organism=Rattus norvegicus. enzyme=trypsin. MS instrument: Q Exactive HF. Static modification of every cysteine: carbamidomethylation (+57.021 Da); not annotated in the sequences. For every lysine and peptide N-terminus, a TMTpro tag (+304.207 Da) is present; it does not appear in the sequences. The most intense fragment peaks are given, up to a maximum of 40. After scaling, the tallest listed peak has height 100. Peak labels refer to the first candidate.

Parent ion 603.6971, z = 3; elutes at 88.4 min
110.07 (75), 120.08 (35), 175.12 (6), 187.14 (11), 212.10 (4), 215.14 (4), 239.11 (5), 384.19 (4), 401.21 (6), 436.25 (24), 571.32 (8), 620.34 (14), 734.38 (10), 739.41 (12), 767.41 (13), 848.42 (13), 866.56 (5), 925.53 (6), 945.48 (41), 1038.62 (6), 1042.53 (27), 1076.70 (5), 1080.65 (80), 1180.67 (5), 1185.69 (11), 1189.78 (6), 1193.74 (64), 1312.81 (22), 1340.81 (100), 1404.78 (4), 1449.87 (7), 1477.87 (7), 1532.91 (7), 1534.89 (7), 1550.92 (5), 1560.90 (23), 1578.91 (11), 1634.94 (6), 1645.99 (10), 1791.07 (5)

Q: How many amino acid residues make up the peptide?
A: Residues: 10.

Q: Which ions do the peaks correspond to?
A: 866.56 b2, 1080.65 b4, 1193.74 b5, 1340.81 b6, 1477.87 b7, 1578.91 b8, 1560.90 b8-H2O, 1312.81 a6, 1449.87 a7, 1550.92 a8, 187.14 internal-TL-CO, 215.14 internal-TL, 239.11 internal-HT, 110.07 imm. H, 120.08 imm. F

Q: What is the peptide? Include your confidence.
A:
1) EKVDIFHTLV - 99%
Probably mixed in: MPSFPPNYGLPER [z=3] - 175.12 y1, 401.21 y3, 571.32 y5, 620.34 b3, 734.38 y6, 767.41 b4, 848.42 y7, 945.48 y8, 1042.53 y9